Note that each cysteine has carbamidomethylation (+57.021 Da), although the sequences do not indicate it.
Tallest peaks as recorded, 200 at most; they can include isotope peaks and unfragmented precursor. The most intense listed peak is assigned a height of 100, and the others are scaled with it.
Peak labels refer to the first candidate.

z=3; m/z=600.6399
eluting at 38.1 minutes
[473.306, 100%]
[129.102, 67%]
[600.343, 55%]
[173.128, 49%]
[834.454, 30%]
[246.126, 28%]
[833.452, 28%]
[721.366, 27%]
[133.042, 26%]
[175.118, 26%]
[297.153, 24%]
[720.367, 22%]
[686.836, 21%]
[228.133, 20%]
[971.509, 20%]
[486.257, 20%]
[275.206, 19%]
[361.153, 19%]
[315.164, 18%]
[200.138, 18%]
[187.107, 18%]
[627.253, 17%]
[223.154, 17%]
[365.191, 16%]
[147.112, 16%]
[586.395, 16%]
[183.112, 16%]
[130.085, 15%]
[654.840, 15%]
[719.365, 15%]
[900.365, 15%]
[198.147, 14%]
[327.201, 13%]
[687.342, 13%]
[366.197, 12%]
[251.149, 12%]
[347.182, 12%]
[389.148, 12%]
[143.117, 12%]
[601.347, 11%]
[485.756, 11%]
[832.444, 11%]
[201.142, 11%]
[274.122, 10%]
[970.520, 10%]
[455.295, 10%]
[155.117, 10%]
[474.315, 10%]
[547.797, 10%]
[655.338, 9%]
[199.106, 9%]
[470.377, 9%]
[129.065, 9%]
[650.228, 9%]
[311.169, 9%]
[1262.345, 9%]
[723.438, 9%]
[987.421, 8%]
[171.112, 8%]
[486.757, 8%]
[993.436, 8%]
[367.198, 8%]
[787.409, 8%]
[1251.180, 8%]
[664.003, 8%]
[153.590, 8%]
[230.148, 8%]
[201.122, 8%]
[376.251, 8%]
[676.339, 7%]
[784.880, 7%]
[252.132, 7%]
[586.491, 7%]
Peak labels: y1 +K = 147.112; y2 +K = 275.206; y3 +T = 376.251; y4 +P = 473.306; y5 +I = 586.395; y11++ = 686.836; b2 +AG = 129.065; b3 +V = 228.133; b4 +S = 315.164; y1-H2O = 129.102; y1-NH3 = 130.085; y4-H2O = 455.295; y11-CH4SO++ = 654.840; b4-H2O = 297.153; a3 = 200.138; int PTK = 327.201; int SIC = 361.153; int CID = 389.148; imm. C(cam) = 133.042; y11-CH4SO++ 13C = 655.338; y11++ 13C = 687.342
Candidates:
* AGVSICIDNM[Oxidation]HIPTKK [confident]
Modifications: oxidation on M10; Calculated mass: 1798.9070 Da; Mass error: -5.1 ppm; Explained intensity: 39%; Bond coverage: 9 of 15; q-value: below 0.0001; Protein: DNA-directed RNA polymerase subunit beta' (rpoC, A0A0K2G9J9); Residues: 623-638; Taxon: Nitrospira moscoviensis; Stretches of unproven order: A1-G2, C6-H11

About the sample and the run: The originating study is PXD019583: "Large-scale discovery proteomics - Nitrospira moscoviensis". This sample is of Nitrospira moscoviensis origin. Conditions of this sample: run type: fraction series; strain: M-1; genome: NZ_CP011801.1; material: cells; medium: NOB mineral salts medium with nitrite; setting: membrane bioreactor, steady state; extract: soluble protein fraction, high pH reversed-phase fractionated; fraction: high pH fraction 6. The protease used was trypsin. The spectra were recorded on Q Exactive.